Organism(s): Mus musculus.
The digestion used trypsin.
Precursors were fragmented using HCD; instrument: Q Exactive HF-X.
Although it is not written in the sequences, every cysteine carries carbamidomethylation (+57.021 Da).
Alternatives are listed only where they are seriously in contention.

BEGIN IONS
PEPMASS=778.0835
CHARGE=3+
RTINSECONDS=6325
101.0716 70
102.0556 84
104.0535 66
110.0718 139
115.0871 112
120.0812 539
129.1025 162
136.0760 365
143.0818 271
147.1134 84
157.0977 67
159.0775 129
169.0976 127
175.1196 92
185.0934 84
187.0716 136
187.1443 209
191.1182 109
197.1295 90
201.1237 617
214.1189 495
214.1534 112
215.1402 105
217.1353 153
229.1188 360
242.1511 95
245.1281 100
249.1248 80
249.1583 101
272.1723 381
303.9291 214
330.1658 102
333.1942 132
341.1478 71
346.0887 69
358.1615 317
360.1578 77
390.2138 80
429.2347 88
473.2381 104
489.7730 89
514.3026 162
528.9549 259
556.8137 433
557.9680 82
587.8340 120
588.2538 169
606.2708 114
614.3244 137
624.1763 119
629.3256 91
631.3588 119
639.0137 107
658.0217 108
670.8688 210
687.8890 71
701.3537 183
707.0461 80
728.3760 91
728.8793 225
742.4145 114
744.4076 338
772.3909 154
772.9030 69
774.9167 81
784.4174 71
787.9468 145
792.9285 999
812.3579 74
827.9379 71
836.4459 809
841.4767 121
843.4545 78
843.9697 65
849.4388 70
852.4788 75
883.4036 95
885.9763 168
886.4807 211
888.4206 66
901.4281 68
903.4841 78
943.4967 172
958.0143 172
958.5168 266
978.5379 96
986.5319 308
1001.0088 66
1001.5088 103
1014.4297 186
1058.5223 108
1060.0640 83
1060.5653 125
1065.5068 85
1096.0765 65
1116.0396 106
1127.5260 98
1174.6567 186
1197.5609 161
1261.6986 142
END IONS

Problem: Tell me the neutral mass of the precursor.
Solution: Evaluating 3 × (m/z − 1.00728) gives 2331.229 Da.

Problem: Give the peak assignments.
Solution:
  175.1196 y_1 +R
  272.1723 y_2 +P
  514.3026 y_4 +LE
  629.3256 y_5 +D
  742.4145 y_6 +L
  841.4767 y_7 +V
  978.5379 y_8 +H
  489.7730 y_8++
  1174.6567 y_10 +PV
  587.8340 y_10++
  1261.6986 y_11 +S
  687.8890 y_12++ +L
  787.9468 y_14++ +SL
  958.0143 y_17++ +PDQ
  986.5319 y_18++ +G
  1060.0640 y_19++ +F
  707.0461 y_19+++
  143.0818 b_2 +AA
  214.1189 b_3 +A
  843.4545 b_17-H2O++
  115.0871 a_2
  341.1478 internal PDQ
  358.1615 internal DLE
  101.0716 imm Q
  102.0556 imm E
  110.0718 imm H
  120.0812 imm F
  958.5168 y_17++ isotope
  1060.5653 y_19++ isotope

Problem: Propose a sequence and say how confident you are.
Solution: AAAFGPDQSLLSPVHVLDLEPR, probability 99%